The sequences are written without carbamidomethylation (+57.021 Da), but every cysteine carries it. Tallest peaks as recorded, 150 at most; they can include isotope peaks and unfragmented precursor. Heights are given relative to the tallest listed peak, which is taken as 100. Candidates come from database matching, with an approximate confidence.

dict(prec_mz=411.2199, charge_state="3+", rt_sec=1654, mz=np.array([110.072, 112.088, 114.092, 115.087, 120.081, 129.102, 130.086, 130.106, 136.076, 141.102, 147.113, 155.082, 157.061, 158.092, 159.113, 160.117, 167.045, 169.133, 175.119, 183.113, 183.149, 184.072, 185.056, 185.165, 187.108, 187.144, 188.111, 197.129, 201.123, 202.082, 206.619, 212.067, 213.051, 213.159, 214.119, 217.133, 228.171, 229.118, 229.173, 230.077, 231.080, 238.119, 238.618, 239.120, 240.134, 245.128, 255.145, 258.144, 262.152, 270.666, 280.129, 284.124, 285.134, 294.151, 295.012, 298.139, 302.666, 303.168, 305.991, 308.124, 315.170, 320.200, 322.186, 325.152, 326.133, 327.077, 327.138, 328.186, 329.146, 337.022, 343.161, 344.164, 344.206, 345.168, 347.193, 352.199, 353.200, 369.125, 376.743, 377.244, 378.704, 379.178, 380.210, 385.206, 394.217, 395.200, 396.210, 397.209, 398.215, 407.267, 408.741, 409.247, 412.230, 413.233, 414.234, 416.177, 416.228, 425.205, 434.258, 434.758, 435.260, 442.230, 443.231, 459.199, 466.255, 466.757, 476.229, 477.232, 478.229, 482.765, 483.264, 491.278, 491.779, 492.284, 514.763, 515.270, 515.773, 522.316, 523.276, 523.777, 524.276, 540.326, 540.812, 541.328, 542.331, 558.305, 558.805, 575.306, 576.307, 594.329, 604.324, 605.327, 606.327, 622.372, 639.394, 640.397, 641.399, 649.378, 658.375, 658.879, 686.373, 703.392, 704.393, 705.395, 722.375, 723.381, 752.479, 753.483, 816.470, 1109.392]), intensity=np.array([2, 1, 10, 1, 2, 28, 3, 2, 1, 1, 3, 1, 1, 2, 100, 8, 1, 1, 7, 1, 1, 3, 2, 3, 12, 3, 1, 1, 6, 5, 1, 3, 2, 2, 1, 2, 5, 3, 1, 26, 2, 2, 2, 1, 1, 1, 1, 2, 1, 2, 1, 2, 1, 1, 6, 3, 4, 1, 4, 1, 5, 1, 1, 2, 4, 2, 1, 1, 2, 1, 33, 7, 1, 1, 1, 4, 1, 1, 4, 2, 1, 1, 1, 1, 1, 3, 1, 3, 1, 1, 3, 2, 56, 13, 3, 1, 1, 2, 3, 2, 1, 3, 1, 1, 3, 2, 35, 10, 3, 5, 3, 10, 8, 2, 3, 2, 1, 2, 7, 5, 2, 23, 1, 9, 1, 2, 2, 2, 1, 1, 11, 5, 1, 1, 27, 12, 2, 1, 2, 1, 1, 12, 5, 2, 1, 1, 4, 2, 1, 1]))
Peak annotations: y1 +R 175.119, y3 +GM[+15.9949] 379.178, y4 +P 476.229, y4++ 238.618, y5 +K 604.324, y5++ 302.666, y6 +V 703.392, y6++ 352.199, y7 +I 816.470, y7++ 408.741, y8++ +D 466.255, y9++ +N 523.276, b2 +SV 187.108, b4 +ND 416.177, y1-NH3 158.092, y4-CH4SO 412.230, y4-NH3 459.199, y4-CH4SO++ 206.619, y5-CH4SO 540.326, y5-CH4SO++ 270.666, y5-NH3++ 294.151, y6-CH4SO 639.394, y6-CH4SO++ 320.200, y7-CH4SO 752.479, y7-CH4SO++ 376.743, y8-CH4SO++ 434.258, y9-CH4SO++ 491.278, y9-NH3++ 514.763, b3-NH3 284.124, a2 159.113, PG internal 155.082, IV-CO internal 185.165, DI-CO internal 201.123, ND-CO internal 202.082, IV internal 213.159, VN internal 214.119, VK internal 228.171, DI internal 229.118, ND internal 230.077, DIV internal 328.186, VND internal 329.146, NDI internal 343.161, VNDI internal 442.230, imm. R-NH3 112.088, a2 isotope 160.117, b2 isotope 188.111, VK internal isotope 229.173, ND internal isotope 231.080, y4++ isotope 239.120, y5++ isotope 303.168, NDI internal isotope 344.164, NDI internal 2nd isotope 345.168, y7-CH4SO++ isotope 377.244, y7++ isotope 409.247, y4-CH4SO isotope 413.233, y4-CH4SO 2nd isotope 414.234, y8-CH4SO++ isotope 434.758, y8-CH4SO++ 2nd isotope 435.260, VNDI internal isotope 443.231, y8++ isotope 466.757, y4 isotope 477.232, y9-CH4SO++ isotope 491.779, y9-CH4SO++ 2nd isotope 492.284, y9-NH3++ isotope 515.270, y9-NH3++ 2nd isotope 515.773, y9++ isotope 523.777, y9++ 2nd isotope 524.276, y5-CH4SO isotope 541.328, y5-CH4SO 2nd isotope 542.331, y5 isotope 605.327, y5 2nd isotope 606.327, y6-CH4SO isotope 640.397, y6-CH4SO 2nd isotope 641.399, y6 isotope 704.393, y6 2nd isotope 705.395, y7-CH4SO isotope 753.483
Proposed peptide: SVNDIVKPGM[+15.9949]R
Confidence: confident
Mass error: -1.0 ppm
Share of listed intensity explained: 77%
Protein: DnaJ homolog subfamily B member 4 (DNAJB4, Q9UDY4)
Observed mass: 1230.638 Da
Order taken from the database: S1-V2, G9-M10

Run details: This one is from Homo sapiens. Ion dissociation was performed by HCD.